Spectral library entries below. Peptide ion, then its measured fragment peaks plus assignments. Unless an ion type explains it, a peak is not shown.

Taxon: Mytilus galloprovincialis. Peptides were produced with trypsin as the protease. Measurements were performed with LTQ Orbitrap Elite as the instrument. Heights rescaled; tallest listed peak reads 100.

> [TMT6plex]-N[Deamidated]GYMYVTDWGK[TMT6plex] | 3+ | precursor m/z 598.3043
104.052 10 Imm-M
136.076 94 Imm-Y
159.091 53 Imm-W
230.170 55 tag ion
301.678 8 y3-NH3++
345.197 49 b1
376.275 18 y1
402.217 13 b2
433.297 100 y2
537.286 33 a3
565.283 70 b3
619.376 42 y3
668.327 42 a4
696.322 91 b4
734.400 15 y4
831.389 45 a5
835.447 18 y5
859.385 46 b5
Posterior probability: 0.99

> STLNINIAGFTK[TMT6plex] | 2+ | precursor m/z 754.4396
120.081 5 Imm-F
161.092 4 a2
171.077 4 b2-H2O
189.087 16 b2
230.170 100 tag ion
284.160 23 b3-H2O
341.218 5 int LNI
376.276 37 y1
416.215 8 b4
477.324 22 y2
624.391 8 y3
681.414 33 y4
752.451 44 y5
865.534 4 y6
979.576 9 y7
Posterior probability: 0.99